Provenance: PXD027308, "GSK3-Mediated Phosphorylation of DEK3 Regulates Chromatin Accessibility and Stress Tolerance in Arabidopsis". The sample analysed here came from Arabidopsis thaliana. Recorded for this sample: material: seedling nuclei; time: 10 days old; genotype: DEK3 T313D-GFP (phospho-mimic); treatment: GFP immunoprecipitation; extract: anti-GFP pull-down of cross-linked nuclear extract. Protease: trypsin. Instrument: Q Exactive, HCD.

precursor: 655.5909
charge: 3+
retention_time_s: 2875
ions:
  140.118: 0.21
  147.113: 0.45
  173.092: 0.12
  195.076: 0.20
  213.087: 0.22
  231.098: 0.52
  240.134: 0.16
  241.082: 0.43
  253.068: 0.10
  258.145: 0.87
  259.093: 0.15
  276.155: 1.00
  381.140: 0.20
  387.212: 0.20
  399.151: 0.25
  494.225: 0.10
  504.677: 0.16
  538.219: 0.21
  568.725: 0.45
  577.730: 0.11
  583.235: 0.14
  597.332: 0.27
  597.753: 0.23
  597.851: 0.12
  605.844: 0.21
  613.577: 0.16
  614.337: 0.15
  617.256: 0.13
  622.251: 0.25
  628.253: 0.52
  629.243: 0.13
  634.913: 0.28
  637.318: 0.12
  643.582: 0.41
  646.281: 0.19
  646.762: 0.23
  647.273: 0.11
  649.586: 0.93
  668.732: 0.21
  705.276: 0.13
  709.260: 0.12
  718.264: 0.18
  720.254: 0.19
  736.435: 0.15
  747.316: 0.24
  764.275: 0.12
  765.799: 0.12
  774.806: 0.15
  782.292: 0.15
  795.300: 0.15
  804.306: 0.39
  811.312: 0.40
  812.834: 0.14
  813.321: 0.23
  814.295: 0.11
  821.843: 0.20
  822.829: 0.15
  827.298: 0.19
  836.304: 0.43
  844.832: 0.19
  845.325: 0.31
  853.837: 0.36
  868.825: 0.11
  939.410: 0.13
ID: EEGTLVDEDKGTDM[Oxidation]DEK, carrying a calcium ion in place of two protons (+37.947 Da) at an undetermined site
How sure: 90%
Annotation:
147.11	y1+
231.10	a2+
241.08	b2-H2O+
258.15	y2-H2O+
259.09	b2+
276.16	y2+
399.15	b4-H2O+
538.22	y4+
568.73	b10-H2O++
577.73	b10++
583.24	y10-H2O++
649.59	precursor-H2O+++
668.73	y11++
705.28	b13-H2O++
709.26	y12-H2O++
718.26	y12++
747.32	y7-CH4SO+
764.28	b7-H2O+
765.80	y13-H2O++
774.81	y13++
782.29	b7+
811.31	y7+
821.84	y15-CH4SO++
836.30	b15-H2O++
844.83	y15-H2O++
853.84	y15++
939.41	y8+